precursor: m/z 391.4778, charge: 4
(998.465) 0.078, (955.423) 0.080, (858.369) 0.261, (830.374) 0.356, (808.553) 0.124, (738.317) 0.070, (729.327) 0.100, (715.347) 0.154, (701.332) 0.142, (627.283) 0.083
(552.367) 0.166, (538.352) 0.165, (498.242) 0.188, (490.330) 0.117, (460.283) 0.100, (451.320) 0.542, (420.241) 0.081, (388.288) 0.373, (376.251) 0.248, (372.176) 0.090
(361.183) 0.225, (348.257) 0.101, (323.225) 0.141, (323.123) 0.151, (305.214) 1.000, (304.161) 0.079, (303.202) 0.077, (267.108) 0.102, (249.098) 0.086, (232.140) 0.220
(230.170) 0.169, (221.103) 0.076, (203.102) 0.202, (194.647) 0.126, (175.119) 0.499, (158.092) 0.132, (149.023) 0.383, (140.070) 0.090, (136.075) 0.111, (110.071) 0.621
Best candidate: [+304.2071]-AK[+304.2071]QEHEGR
Est. probability: 0.99
Modified residues: a TMTpro tag on the N-terminus and a TMTpro tag on K2; Calculated mass: 1561.8822 Da; Precursor mass error: -0.1 ppm; Explained intensity: 43%; Backbone bonds with an ion: 7 of 7; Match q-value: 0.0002; Protein: Lupus La protein homolog (Ssb, P32067); Location: 207-214; Protein's organism: Mus musculus; Measured neutral mass: 1561.882 Da
Fragment annotation:
(998.465) 0.078 ?, (955.423) 0.080 ?, (858.369) 0.261 ?, (830.374) 0.356 ?, (808.553) 0.124 b2, (738.317) 0.070 y6-NH3, (729.327) 0.100 ?, (715.347) 0.154 ?, (701.332) 0.142 ?, (627.283) 0.083 y5
(552.367) 0.166 ?, (538.352) 0.165 ?, (498.242) 0.188 y4, (490.330) 0.117 ?, (460.283) 0.100 ?, (451.320) 0.542 ?, (420.241) 0.081 ?, (388.288) 0.373 ?, (376.251) 0.248 b1, (372.176) 0.090 ?
(361.183) 0.225 y3, (348.257) 0.101 a1, (323.225) 0.141 ?, (323.123) 0.151 ?, (305.214) 1.000 tag ion, (304.161) 0.079 ?, (303.202) 0.077 ?, (267.108) 0.102 ?, (249.098) 0.086 ?, (232.140) 0.220 y2
(230.170) 0.169 ?, (221.103) 0.076 ?, (203.102) 0.202 ?, (194.647) 0.126 ?, (175.119) 0.499 y1, (158.092) 0.132 y1-NH3, (149.023) 0.383 ?, (140.070) 0.090 ?, (136.075) 0.111 ?, (110.071) 0.621 imm H

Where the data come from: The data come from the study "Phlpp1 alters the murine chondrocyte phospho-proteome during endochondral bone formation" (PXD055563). The sample was prepared from Mus musculus. Sample details: material: chondrocytes; extract: total protein (unenriched); fraction: 04. Digestion was done with trypsin. Instrument for these spectra: Orbitrap Fusion Lumos.